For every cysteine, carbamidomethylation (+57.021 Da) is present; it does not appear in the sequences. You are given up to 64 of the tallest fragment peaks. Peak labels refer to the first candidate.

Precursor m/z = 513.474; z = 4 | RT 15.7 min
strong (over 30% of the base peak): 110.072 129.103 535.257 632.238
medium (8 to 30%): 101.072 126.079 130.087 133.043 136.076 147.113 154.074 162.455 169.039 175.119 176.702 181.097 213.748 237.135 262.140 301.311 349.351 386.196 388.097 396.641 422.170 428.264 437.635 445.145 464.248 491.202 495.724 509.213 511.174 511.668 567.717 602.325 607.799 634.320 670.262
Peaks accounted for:
mz,ion
147.113,y1 +K
262.140,y2 +D
422.170,y3 +C
535.257,y4 +I
634.320,y5 +V
386.196,y6(2+) +H
607.799,y10(2+)
129.103,y1-18
130.087,y1-17
511.174,b8-18(2+)
511.668,b8-17(2+)
567.717,b9-18(2+)
632.238,b10-17(2+)
101.072,a1
509.213,precursor-17(4+)
237.135,int HV
110.072,H immonium
133.043,C(cam) immonium
Putative IDs: {"QNCHCHSDLQHVICDK": "90%"}
Molecular formula: C81H127N29O28S3
Monoisotopic mass: 2049.8567 Da
Explained intensity: 58%
Bond coverage: 7 of 15
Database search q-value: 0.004
Cleavage: one end was not made by the enzyme
Order not fixed by the main ion series: Q1-H6, S7-Q10

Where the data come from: Sample organism: Homo sapiens. Conditions of this sample: material: articular cartilage; clinical group: normal (Collins grade 0-1); treatment: no treatment; time: 21 days culture; medium: low-glucose phenol red-free DMEM. The peptides come from proteins digested with trypsin. Recorded with HCD fragmentation (instrument: Q Exactive HF-X).